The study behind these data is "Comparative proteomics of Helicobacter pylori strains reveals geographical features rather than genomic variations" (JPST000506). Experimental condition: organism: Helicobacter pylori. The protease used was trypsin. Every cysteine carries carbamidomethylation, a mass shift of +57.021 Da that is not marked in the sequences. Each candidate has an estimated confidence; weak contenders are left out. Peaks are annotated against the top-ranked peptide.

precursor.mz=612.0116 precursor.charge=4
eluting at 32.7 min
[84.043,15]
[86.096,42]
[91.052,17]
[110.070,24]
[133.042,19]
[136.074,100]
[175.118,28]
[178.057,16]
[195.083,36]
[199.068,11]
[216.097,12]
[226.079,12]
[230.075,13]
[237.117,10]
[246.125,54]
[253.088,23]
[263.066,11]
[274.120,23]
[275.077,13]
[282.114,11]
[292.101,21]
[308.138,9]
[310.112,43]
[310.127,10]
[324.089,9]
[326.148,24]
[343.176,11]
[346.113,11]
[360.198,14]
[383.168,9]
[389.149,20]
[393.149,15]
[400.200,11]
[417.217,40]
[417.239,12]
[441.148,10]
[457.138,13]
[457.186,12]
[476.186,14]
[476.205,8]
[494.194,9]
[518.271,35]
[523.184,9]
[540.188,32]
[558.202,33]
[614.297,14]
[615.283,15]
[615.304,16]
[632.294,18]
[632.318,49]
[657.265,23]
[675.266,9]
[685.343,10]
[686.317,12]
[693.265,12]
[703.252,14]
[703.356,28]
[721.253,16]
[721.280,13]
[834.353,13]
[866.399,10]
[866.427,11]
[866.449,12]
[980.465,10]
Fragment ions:
175.118: y1+ +R
360.198: y3+ +GQ
417.217: y4+ +G
518.271: y5+ +T
632.318: y6+ +N
703.356: y7+ +A
866.399: y8+ +Y
980.465: y9+ +N
195.083: b2+ +GH
310.112: b3+ +D
457.138: b4+ +M[Oxidation]
558.202: b5+ +T
721.253: b6+ +Y
834.353: b7+ +I
343.176: y3-NH3+
400.200: y4-NH3+
614.297: y6-H2O+
615.283: y6-NH3+
308.138: y6-NH3++
685.343: y7-H2O+
686.317: y7-NH3+
292.101: b3-H2O+
393.149: b4-CH4SO+
494.194: b5-CH4SO+
540.188: b5-H2O+
657.265: b6-CH4SO+
703.252: b6-H2O+
282.114: a3+
693.265: a6+
216.097: NT internal
230.075: DN internal
246.125: IC-CO internal
253.088: HD internal
263.066: DM[Oxidation] internal
274.120: IC internal
389.149: CLD internal
84.043: immonium E-H2O
86.096: immonium L/I
110.070: immonium H
133.042: immonium C(cam)
136.074: immonium Y
Candidates, best first:
  GHDM[Oxidation]TYICLDNENYANTGGQR, probability 0.99
Mods: oxidation on M4
Theoretical neutral mass: 2444.0121 Da
Explained intensity: 77%
Bonds covered: 14 of 20